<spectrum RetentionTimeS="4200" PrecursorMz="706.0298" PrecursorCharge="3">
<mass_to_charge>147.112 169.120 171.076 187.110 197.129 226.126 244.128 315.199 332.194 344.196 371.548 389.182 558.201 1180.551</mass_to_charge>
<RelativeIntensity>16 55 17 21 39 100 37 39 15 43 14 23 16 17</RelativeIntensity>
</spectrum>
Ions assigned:
147.112: y1
332.194: y3
1180.551: y11
187.110: b2
244.128: b3
344.196: PVF internal
389.182: M(ox)GLA internal
Candidate: VSGVPVFIHESDLSM(ox)GLANK (confidence 0.90)
Mods: oxidation on M15
Formula: C93H150N24O30S
Error: +0.3 ppm
Matched intensity: 38%
Protein: UDP-N-acetylglucosamine--N-acetylmuramyl-(pentapeptide) pyrophosphoryl-undecaprenol N-acetylglucosamine transferase (murG, P0CB60)
Location: 114-133
Residues the ladder does not order: V1-S2, V4-H9, E10-L17, A18-N19

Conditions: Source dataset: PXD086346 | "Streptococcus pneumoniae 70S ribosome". The biological source of the sample is Streptococcus pneumoniae TIGR4. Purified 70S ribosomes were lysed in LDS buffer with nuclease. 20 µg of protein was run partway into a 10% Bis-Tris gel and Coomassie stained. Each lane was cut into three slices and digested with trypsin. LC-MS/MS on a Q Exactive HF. Experimental condition: strain: TIGR4; material: purified 70S ribosome; genotype: wild type; extract: in-gel trypsin digest, three gel slices. The proteins underwent trypsin digestion. Spectra from Q Exactive HF.